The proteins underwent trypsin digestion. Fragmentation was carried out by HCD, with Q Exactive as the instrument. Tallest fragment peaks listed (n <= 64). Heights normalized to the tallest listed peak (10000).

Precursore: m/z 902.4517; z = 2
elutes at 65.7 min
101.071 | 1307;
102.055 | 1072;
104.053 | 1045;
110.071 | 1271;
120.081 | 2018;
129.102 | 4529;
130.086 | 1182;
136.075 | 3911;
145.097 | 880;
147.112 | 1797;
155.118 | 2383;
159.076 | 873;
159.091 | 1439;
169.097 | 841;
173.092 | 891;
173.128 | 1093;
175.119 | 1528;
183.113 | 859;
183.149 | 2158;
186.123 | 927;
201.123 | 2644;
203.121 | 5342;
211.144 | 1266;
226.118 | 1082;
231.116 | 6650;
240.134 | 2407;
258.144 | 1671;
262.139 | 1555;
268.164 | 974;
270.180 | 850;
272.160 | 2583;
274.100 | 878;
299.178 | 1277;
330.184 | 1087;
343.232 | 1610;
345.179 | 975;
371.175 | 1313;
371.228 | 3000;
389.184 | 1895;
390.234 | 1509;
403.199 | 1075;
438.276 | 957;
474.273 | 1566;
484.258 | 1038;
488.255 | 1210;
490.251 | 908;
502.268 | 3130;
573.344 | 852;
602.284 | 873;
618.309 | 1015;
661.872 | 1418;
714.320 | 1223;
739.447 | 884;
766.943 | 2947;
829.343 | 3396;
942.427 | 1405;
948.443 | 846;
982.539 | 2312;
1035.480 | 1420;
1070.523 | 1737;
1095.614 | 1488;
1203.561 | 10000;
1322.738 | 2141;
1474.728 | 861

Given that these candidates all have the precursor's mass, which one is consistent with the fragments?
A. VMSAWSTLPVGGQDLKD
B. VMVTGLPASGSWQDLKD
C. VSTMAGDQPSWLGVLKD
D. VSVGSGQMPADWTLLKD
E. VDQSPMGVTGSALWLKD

B; VMVTGLPASGSWQDLKD. Series b and y, matched ions: 5 for A, 11 for B, 1 for C, 1 for D and 1 for E.

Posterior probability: 99%
Interpreted peaks: 1203.56 -> y11, 231.12 -> b2, 203.12 -> a2, 371.23 -> int. VTGL, 272.16 -> int. TGL, 240.13 -> int. VTG-18, 389.18 -> int. MVTG, 258.14 -> int. VTG, 262.14 -> y2, 159.09 -> W immonium, 1035.48 -> y9, 101.07 -> Q immonium, 488.26 -> b5, 330.18 -> b3, 104.05 -> M immonium, 618.31 -> y5, 268.16 -> int. GLP, 490.25 -> y4, 602.28 -> y11^2, 1474.73 -> y14, 948.44 -> y8